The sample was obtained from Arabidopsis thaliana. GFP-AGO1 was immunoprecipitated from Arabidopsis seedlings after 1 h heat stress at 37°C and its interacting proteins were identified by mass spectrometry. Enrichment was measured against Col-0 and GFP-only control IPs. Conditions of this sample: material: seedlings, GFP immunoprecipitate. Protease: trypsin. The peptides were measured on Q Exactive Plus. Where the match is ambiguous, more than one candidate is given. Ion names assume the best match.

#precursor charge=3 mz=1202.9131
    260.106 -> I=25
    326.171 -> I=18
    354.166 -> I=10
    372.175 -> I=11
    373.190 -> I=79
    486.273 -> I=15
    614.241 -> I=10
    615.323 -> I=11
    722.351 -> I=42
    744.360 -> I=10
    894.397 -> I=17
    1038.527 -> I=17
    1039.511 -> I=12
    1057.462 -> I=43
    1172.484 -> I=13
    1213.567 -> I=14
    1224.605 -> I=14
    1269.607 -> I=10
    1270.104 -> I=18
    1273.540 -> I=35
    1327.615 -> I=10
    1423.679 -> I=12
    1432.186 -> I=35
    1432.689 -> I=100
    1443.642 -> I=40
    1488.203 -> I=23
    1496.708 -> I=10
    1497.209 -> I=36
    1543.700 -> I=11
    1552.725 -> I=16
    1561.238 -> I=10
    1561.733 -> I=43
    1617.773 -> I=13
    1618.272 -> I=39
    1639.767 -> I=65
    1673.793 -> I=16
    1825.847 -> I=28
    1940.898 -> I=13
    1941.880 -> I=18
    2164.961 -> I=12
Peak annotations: y(6) = 722.351, y(8) +GD = 894.397, y(9) +Y = 1057.462, y(10) +D = 1172.484, y(11) +T = 1273.540, y(13) +GI = 1443.642, y(15) +PV = 1639.767, y(16) +W = 1825.847, y(19) +SHD = 2164.961, y(22)++ +IFL = 1269.607, y(25)++ +PLD = 1432.186, y(26)++ +E = 1496.708, y(27)++ +E = 1561.238, y(28)++ +L = 1617.773, b(3) +LMQ = 373.190, b(4) +L = 486.273, b(5) +E = 615.323, b(6) +E = 744.360, y(25)-NH3++ = 1423.679, y(26)-NH3++ = 1488.203, y(27)-NH3++ = 1552.725, int. MQ = 260.106, int. PLD = 326.171, int. LEE-H2O = 354.166, int. LEE = 372.175, y(22)++ M+1 = 1270.104, y(25)++ M+1 = 1432.689, y(28)++ M+1 = 1618.272
Candidate: LMQLEEPLDIFLSHDWPVGITDYGDSESLMR (near certain, 99%)
Modifications: none | Elemental formula: C161H244N38O52S2 | Precursor error: +3.2 ppm | Bond coverage: 14 of 30 | Precursor neutral mass: 3605.717 Da | Order taken from the database: L1-Q3, P7-D9, I10-L12, S13-D15, P17-V18, G19-I20, G24-D25, S26-R31